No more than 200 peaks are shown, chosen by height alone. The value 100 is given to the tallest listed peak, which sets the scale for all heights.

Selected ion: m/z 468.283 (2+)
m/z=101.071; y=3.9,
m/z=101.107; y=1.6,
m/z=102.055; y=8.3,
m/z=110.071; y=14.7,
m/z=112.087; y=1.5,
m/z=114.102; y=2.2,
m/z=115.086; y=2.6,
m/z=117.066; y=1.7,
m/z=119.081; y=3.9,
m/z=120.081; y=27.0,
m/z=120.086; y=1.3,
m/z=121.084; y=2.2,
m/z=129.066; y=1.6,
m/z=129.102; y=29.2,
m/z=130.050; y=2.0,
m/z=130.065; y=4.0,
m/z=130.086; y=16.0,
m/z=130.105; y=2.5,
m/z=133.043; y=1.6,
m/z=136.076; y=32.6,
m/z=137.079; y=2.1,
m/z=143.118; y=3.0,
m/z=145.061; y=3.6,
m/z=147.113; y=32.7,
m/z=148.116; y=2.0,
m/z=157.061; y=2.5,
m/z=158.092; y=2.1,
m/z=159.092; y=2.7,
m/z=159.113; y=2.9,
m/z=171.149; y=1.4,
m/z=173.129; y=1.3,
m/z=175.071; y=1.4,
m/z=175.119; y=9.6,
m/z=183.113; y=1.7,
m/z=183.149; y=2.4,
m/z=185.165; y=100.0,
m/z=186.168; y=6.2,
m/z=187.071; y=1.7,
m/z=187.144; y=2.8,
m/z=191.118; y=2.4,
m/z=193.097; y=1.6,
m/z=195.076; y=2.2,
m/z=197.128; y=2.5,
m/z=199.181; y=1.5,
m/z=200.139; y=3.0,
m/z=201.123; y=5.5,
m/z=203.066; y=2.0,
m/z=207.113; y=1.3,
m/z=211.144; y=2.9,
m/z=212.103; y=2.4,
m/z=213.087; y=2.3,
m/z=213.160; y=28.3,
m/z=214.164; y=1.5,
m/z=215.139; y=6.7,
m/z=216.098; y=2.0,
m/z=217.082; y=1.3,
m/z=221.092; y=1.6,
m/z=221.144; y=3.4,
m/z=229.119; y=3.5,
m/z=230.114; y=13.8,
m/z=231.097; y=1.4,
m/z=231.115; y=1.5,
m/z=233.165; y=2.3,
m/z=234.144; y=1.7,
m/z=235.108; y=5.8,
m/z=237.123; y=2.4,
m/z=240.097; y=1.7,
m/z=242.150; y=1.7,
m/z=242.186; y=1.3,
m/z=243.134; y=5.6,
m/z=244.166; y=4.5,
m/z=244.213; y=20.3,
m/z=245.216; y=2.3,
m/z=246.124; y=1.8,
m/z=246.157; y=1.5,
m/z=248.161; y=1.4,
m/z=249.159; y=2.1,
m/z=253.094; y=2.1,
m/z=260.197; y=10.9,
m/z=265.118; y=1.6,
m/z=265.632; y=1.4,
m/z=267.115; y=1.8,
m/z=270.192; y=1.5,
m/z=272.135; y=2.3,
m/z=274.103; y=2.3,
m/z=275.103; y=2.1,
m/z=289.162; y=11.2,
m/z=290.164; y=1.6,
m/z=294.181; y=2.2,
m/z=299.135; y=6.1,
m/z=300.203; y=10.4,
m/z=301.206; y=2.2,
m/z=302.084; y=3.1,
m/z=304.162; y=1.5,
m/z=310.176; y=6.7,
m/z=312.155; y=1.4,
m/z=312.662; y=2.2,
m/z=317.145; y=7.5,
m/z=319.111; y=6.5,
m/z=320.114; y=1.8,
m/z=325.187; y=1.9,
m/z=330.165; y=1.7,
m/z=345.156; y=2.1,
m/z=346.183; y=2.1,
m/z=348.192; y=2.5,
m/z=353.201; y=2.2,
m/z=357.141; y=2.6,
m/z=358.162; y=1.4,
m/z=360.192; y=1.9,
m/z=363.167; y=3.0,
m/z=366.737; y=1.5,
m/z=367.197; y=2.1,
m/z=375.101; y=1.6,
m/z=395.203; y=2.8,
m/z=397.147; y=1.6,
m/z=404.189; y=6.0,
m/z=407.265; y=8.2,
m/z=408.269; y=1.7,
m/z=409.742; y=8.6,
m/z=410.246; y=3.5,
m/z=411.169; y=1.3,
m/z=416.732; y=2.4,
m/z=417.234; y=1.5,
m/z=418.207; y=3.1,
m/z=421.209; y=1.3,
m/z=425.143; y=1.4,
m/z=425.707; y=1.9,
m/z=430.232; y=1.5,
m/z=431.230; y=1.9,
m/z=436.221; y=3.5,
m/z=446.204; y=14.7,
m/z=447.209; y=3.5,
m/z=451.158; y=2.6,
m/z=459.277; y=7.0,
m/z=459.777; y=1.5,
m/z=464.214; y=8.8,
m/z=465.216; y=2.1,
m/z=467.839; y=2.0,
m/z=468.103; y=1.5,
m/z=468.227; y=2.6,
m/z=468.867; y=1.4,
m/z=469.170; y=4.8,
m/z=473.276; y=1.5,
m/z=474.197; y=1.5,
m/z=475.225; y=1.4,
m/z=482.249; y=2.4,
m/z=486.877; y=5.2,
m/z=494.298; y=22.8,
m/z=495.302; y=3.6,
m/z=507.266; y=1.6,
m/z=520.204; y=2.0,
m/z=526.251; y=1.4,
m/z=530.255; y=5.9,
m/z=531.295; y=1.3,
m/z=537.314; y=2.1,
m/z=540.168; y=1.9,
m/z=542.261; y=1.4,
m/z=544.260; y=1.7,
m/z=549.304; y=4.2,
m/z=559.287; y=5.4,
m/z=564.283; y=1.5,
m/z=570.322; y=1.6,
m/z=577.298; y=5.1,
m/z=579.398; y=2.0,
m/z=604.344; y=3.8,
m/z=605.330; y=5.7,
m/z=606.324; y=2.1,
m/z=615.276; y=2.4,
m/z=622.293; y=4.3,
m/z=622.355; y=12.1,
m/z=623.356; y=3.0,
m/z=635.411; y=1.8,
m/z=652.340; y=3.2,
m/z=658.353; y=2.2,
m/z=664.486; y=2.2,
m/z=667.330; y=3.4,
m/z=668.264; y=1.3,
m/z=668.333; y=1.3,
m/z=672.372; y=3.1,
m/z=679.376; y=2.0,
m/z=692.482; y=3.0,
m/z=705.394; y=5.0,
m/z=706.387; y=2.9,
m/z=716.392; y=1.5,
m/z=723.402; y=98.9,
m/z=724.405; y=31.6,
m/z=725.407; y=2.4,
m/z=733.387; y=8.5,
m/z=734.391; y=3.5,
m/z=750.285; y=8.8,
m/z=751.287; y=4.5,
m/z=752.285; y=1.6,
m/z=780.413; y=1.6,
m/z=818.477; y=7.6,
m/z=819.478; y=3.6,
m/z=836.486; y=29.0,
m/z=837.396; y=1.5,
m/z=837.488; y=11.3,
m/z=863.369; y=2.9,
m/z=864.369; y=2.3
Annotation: 185.165 a2; 723.402 y6; 147.113 y1; 724.405 y6 iso1; 129.102 y1-H2O; 836.486 y7; 213.160 b2; 120.081 imm(F); 494.298 y4; 130.086 y1-NH3; 230.114 int TQ; 622.355 y5; 837.488 y7 iso1; 260.197 y2; 464.214 int TQSF; 409.742 y7-H2O 2+; 407.265 y3; 818.477 y7-H2O; 317.145 int TQS; 459.277 precursor-H2O 2+; 215.139 int LT; 186.168 a2 iso1; 299.135 int TQS-H2O; 235.108 int SF; 605.330 y5-NH3; 705.394 y6-H2O; 101.071 imm(Q); 604.344 y5-H2O; 495.302 y4 iso1; 819.478 y7-H2O iso1; 410.246 y7-H2O 2+ iso1; 363.167 int QSF; 623.356 y5 iso1; 187.144 int LT-CO; 197.128 int LT-H2O; 348.192 int SFI; 725.407 y6 iso2; 212.103 int TQ-H2O; 353.201 y6-H2O 2+; 658.353 b6-H2O; 121.084 imm(F) iso1; 345.156 int QSF-H2O; 465.216 int TQSF iso1; 148.116 y1 iso1; 216.098 int QS; 408.269 y3 iso1; 101.107 imm(K); 214.164 b2 iso1; 459.777 precursor-H2O 2+ iso1; 231.115 int TQ iso1; 430.232 int LTQS; 242.186 y2-H2O; 207.113 int SF-CO
Top candidate: VLTQSFIK (prob. 0.99)
Modified residues: none | Elemental formula: C44H74N10O12 | Theoretical neutral mass: 934.5488 Da | Matched intensity: 57% | Organism: Entamoeba histolytica | Precursor neutral mass: 934.551 Da

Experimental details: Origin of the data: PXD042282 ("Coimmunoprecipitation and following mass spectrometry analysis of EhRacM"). This sample is of Entamoeba histolytica HM-1:IMSS origin. Experimental condition: strain: HM-1:IMSS; material: trophozoites; genotype: HA-EhRacM overexpression; treatment: DSP crosslinking; medium: BIS medium; extract: anti-HA co-immunoprecipitation eluate. Proteolytic enzyme: trypsin. Instrument | Orbitrap Fusion Lumos.